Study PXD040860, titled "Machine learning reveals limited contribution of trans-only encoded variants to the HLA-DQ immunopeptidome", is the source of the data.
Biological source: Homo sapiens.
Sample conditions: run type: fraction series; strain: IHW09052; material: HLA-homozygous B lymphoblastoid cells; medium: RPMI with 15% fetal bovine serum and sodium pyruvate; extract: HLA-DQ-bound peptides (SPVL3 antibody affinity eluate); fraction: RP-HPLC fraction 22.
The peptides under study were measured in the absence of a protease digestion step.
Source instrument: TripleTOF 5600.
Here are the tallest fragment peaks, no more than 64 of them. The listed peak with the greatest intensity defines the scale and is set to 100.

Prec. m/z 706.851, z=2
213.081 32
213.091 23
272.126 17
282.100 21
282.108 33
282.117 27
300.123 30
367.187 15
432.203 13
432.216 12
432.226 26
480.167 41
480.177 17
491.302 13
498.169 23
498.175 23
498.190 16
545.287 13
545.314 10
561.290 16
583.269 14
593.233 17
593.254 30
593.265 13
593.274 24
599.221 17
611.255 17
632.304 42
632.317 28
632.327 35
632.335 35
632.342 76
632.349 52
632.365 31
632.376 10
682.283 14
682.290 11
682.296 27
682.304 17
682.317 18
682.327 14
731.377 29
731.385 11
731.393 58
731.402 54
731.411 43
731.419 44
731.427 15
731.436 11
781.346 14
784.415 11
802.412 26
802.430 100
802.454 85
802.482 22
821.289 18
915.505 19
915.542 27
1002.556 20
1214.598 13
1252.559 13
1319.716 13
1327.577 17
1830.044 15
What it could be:
  [Gln->pyro-Glu]-QSPDSLAVSLGERA [0.99]
PTMs: cyclisation to pyroglutamate on the N-terminus
Elemental formula: C59H97N17O23
Matched intensity: 23%
Bond coverage: 7 of 13
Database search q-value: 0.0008
From protein: Immunoglobulin kappa variable 4-1 (IGKV4-1, P06312)
Residues: 26-39
Protein's organism: Homo sapiens
Ions assigned: y(4) at 432.216; b(5)-H2O at 480.177; b(5) at 498.190; y(5) at 545.314; a(6) at 583.269; b(6)-H2O at 593.254; b(6) at 611.255; y(6) at 632.335; b(7) at 682.304; y(7) at 731.402; y(8) at 802.430; y(9) at 915.542; y(10) at 1002.556